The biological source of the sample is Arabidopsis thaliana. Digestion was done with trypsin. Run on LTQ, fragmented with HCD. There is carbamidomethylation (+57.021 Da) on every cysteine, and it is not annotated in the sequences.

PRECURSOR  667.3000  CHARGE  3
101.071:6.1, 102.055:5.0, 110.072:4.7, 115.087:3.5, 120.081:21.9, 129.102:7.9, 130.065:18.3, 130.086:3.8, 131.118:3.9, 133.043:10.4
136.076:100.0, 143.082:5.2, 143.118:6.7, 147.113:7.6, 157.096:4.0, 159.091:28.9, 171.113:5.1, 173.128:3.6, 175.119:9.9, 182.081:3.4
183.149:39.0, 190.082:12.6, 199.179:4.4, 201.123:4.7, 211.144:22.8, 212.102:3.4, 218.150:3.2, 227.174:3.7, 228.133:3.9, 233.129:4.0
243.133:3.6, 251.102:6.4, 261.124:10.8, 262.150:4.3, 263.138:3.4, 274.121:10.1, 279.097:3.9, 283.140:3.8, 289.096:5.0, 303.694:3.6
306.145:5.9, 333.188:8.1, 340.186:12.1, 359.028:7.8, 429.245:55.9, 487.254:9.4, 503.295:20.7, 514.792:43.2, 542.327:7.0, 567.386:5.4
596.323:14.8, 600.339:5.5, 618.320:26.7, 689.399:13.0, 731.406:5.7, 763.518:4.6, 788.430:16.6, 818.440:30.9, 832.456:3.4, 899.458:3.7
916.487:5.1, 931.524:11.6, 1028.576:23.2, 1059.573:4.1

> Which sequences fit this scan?
VGSYDESWCQGLDGLASR (confidence 0.99)

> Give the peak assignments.
136.076 -> Imm-Y, 429.245 -> y(4)-NH3, 159.091 -> Imm-W, 618.320 -> y(6), 503.295 -> y(5), 788.430 -> y(8), 133.043 -> Imm-C(cam), 175.119 -> y(1), 333.188 -> y(3), 129.102 -> a(2), 101.071 -> Imm-Q, 731.406 -> y(7), 916.487 -> y(9), 102.055 -> Imm-E, 262.150 -> y(2), 157.096 -> b(2), 899.458 -> y(9)-NH3

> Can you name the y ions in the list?
y1, y2, y3, y5, y6, y7, y8 and y9.

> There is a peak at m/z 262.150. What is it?
The identity of the m/z 262.150 peak is y(2): the last 2 residues (SR), charge 1+.